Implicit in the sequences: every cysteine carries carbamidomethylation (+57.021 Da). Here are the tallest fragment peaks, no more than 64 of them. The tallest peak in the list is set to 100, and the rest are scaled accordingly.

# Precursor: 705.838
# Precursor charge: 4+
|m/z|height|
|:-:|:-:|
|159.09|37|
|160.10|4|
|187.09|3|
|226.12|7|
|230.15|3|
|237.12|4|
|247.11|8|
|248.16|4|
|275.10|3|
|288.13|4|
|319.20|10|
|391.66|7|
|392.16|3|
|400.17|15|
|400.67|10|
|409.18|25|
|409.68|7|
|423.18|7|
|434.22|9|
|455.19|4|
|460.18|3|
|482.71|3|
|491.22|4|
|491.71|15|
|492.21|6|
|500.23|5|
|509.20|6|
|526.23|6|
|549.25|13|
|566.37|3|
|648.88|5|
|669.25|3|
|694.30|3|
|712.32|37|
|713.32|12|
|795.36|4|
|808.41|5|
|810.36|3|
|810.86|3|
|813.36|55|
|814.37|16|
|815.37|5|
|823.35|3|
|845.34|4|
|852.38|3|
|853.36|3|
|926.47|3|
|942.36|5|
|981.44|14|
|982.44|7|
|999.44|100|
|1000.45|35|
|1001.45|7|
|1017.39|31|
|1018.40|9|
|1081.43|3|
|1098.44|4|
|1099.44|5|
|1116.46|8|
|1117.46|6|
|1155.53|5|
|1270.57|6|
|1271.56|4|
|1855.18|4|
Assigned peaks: none made
First choice: no reliable match
Precursor neutral mass: 2819.323 Da

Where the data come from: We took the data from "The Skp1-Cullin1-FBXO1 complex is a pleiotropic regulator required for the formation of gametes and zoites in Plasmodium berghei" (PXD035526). The biological material was derived from Plasmodium berghei anka. Sample conditions: strain: ANKA; extract: anti-HA co-immunoprecipitation. Low-resolution MS/MS; allow 0.5 m/z on fragment masses.